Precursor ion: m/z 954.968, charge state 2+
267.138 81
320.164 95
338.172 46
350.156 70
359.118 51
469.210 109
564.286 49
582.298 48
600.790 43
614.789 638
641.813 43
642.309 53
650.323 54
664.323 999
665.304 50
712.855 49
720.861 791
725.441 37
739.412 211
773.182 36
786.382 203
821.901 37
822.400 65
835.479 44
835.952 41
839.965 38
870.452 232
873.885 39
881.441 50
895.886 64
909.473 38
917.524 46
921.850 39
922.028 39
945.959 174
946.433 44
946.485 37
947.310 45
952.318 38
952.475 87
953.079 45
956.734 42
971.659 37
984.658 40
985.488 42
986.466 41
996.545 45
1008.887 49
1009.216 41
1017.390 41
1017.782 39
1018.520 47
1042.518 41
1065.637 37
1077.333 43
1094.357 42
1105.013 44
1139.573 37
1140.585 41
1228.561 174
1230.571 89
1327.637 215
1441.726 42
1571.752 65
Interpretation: [+42.0106]-ADLRQLMDNEVLMAFT - 99%
Chemical formula: C82H133N21O27S2; Intensity explained: 70%; Protein: Microsomal glutathione S-transferase 1 (Mgst1, Q91VS7); Residues: 2-17; Residues the ladder does not order: A1-L6, N9-E10, F15-T16
Labelled peaks: 267.138 = y2 | 338.172 = y3 | 469.210 = y4 | 582.298 = y5 | 739.412 = b6 | 870.452 = b7 | 985.488 = b8 | 1228.561 = b10 | 614.789 = b10^2+ | 1327.637 = b11 | 664.323 = b11^2+ | 720.861 = b12^2+ | 1571.752 = b13 | 786.382 = b13^2+ | 821.901 = b14^2+ | 320.164 = y3-18 | 564.286 = y5-18 | 945.959 = parent-18^2+ | 946.433 = parent-17^2+ | 350.156 = internal MAF | 359.118 = internal DNE | 822.400 = b14^2+ 13C

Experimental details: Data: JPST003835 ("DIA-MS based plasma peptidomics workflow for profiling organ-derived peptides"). Sample source (organism): Mus musculus. Recorded for this sample: material: liver; extract: endogenous peptide extract. The workflow contained no protease digestion step. MS instrument: timsTOF HT.